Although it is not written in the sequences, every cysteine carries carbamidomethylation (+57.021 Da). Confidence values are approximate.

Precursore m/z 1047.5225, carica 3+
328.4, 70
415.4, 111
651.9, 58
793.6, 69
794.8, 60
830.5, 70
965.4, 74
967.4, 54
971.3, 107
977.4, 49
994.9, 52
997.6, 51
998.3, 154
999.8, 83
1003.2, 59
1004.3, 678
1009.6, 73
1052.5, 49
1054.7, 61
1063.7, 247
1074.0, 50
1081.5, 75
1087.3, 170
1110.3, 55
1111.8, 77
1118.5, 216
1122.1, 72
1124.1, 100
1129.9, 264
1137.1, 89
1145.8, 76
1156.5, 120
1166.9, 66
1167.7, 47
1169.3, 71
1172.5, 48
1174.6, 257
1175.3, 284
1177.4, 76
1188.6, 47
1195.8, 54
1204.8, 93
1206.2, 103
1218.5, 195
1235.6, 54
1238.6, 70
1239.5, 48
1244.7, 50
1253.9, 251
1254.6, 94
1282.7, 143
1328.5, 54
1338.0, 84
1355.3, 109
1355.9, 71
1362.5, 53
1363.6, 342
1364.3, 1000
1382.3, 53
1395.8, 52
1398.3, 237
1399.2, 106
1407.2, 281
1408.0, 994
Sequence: DPPMGCASFTAQVIILNHPGQISAGYSPVL
ID confidence: 0.90
Lower-ranked matches: none
Modifications: only the fixed ones; Elemental formula: C140H218N36O42S2; Precursor mass error: -0.4 ppm; Share of listed intensity explained: 24%; Residues whose order the peaks leave open: D1-V13, I14-H18, P19-I22, G25-Y26, P28-L30
Fragment assignments:
- y3, 328.4
- y4, 415.4
- y8, 793.6
- y12, 1188.6
- b13, 1362.5
- b22++, 1174.6
- b23++, 1218.5
- b24++, 1253.9
- b26++, 1363.6
- b27++, 1407.2
- b24-H2O++, 1244.7
- b27-H2O++, 1398.3
- b21++ or b11-NH3, 1118.5

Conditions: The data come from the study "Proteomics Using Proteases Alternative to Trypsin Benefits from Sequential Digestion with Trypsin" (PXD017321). Species sampled: Schizosaccharomyces pombe OY26. Conditions of this sample: strain: oy26; material: whole cell lysate; extract: in-gel digest with AspN. Digest: Asp-N. Instrument: LTQ Orbitrap Elite, CID. MS2 resolution: low (0.5 m/z tolerance).